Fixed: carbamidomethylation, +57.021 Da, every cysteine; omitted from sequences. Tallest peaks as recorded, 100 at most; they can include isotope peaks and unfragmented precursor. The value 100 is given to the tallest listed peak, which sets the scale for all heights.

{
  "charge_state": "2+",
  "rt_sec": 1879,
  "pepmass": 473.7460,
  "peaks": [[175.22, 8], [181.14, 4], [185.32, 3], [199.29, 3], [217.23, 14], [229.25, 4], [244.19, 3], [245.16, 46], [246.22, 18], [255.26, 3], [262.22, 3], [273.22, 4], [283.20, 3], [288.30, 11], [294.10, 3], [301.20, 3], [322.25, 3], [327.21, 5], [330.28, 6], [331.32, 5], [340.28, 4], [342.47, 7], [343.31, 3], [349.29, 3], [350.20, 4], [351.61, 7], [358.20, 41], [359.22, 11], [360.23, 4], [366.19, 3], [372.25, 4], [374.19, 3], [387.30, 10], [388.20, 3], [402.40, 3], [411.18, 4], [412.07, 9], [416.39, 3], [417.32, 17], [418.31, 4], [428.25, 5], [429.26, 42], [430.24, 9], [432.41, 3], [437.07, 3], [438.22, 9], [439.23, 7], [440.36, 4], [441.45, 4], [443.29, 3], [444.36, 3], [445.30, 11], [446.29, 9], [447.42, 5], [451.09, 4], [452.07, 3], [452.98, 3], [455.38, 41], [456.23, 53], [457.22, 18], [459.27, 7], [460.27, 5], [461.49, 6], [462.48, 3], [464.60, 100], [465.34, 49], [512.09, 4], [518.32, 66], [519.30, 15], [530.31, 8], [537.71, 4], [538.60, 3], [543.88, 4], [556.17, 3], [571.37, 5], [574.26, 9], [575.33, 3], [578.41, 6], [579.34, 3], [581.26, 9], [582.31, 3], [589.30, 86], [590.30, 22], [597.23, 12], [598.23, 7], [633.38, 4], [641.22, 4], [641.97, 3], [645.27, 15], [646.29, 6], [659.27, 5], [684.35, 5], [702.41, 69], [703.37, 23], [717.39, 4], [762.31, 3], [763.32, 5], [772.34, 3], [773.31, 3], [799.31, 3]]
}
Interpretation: DELATELR, very strong
PTMs: none
Calculated mass: 945.4767 Da
Share of listed intensity explained: 54%
Bond coverage: 6 of 7
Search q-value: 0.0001
Neutral mass: 945.477 Da
Residues whose order the peaks leave open: D1-E2
Identified fragments:
175.22 → y1
217.23 → a2
245.16 → b2
288.30 → y2
340.28 → b3-H2O
358.20 → b3
359.22 → b3+i
417.32 → y3
418.31 → y3+i
429.26 → b4
430.24 → b4+i
464.60 → prec-H2O^2
518.32 → y4
519.30 → y4+i
530.31 → b5
571.37 → y5-H2O
589.30 → y5
590.30 → y5+i
659.27 → b6
702.41 → y6
703.37 → y6+i
772.34 → b7

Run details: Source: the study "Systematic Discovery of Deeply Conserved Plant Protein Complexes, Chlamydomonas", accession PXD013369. Organism: Chlamydomonas reinhardtii. Experimental condition: run type: fraction series; material: whole cells; fraction: 50. Digestion was done with trypsin. The method of fragmentation was CID. The fragment scans are low resolution (about ±0.5 m/z).